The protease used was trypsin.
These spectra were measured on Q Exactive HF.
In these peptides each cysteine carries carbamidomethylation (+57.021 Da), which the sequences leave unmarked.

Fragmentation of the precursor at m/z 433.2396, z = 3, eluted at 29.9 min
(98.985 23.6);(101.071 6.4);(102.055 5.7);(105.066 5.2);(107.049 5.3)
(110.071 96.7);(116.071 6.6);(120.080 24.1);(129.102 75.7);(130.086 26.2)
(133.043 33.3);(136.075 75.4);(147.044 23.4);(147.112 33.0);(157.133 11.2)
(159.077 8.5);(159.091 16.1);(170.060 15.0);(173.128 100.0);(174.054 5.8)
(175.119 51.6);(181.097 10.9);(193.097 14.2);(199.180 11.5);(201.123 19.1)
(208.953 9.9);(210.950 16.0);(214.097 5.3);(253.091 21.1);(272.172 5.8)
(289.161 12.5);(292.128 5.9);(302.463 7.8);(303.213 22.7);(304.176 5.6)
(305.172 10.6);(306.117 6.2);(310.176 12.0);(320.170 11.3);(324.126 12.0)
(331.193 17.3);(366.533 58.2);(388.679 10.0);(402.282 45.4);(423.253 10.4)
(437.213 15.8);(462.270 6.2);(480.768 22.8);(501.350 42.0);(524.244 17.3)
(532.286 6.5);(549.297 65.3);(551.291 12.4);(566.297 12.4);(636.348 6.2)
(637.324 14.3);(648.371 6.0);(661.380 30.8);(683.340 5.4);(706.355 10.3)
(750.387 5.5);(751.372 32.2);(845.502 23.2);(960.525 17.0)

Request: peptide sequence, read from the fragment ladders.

With m/z 433.2396 and charge 3+, the precursor has a neutral mass of 1296.697 Da.

y ions in order from the C-terminus, measured from water plus a proton (19.018):
y1 175.119: +156.101 = R
y2 303.213: +128.094 = K
y3 402.282: +99.069 = V
y4 501.350: +99.068 = V
y5 661.380: +160.030 = C(+57.02)
y7 845.502: +184.122 = a gap (could be A + L/I, in either order)
y8 960.525: +115.023 = D
How far from the last y ion to MH+? 337.18 = residues left unassigned

Take a proton (1.007) as the start and read the b series from the N-terminus:
b2 201.123: +200.116 = a gap (could be L/I + S, or T + V, in either order)
b? 524.244: +323.121 = a gap (could be H + W, in either order)
b? 637.324: +113.080 = L/I

Given the precursor mass, the b ion at 201.123 and the y ion at 960.525 break bonds that are 137.06 apart: H
Given the precursor mass, the b ion at 524.244 and the y ion at 845.502 break bonds that are 71.03 apart: A

Reading, N- to C-terminus: {200.116}HDALCVVKR (unresolved stretches are given as masses). Each L may be isoleucine.

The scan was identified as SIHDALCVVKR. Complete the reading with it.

SI accounts for the 200.116 gap (calc. 200.116).
The peptide's calculated mass is 1296.697 Da.

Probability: 99%
Peak identities:
- 173.128: a2
- 110.071: immonium H
- 549.297: y9++
- 366.533: y9+++
- 175.119: y1
- 402.282: y3
- 501.350: y4
- 133.043: immonium C(cam)
- 661.380: y5
- 845.502: y7
- 480.768: y8++
- 303.213: y2
- 253.091: HD internal
- 201.123: b2
- 524.244: b5
- 331.193: y5++
- 960.525: y8
- 437.213: IHDA internal
- 637.324: b6
- 320.170: b3-H2O
- 423.253: y7++